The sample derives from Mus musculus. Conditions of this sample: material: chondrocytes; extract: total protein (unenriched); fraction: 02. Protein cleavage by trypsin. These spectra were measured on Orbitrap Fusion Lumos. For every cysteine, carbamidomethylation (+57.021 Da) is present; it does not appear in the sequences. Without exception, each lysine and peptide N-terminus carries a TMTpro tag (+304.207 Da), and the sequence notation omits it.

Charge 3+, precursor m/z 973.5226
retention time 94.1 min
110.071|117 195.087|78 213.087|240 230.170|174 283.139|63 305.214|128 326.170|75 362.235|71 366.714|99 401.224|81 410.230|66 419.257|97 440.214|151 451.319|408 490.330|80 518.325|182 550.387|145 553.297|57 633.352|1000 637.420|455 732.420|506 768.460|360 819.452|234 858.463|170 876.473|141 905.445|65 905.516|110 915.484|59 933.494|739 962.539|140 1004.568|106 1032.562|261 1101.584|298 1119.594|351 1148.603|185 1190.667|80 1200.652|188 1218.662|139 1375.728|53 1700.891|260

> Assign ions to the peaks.
451.319 [y(1) +K] | 550.387 [y(2) +V] | 637.420 [y(3) +S] | 768.460 [y(4) +M] | 905.516 [y(5) +H] | 962.539 [y(6) +G] | 1148.603 [y(8) +GE] | 1375.728 [y(10) +NL] | 1700.891 [y(13) +PDI] | 362.235 [b(1) +G] | 419.257 [b(2) +G] | 518.325 [b(3) +V] | 633.352 [b(4) +D] | 732.420 [b(5) +V] | 819.452 [b(6) +S] | 876.473 [b(7) +G] | 933.494 [b(8) +G] | 1032.562 [b(9) +V] | 1119.594 [b(10) +S] | 1218.662 [b(11) +V] | 858.463 [b(7)-H2O] | 915.484 [b(8)-H2O] | 1101.584 [b(10)-H2O] | 1200.652 [b(11)-H2O] | 490.330 [a(3)] | 1004.568 [a(9)] | 1190.667 [a(11)] | 195.087 [GH internal] | 213.087 [PD internal] | 326.170 [PDI internal] | 440.214 [PDIN internal] | 553.297 [PDINL internal] | 110.071 [immonium H] | 305.214 [intact tag]

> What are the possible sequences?
GGVDVSGGVSVPDINLGEGHMSVK (confidence 99%)

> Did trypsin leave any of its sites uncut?
No, none.

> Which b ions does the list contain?
b1, b2, b3, b4, b5, b6, b7, b8, b9, b10 and b11.

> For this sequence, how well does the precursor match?
Theory gives m/z 973.5228; the error is then -0.2 ppm.

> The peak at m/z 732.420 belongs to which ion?
m/z 732.420: b(5), the first 5 residues (GGVDV), charge 1+.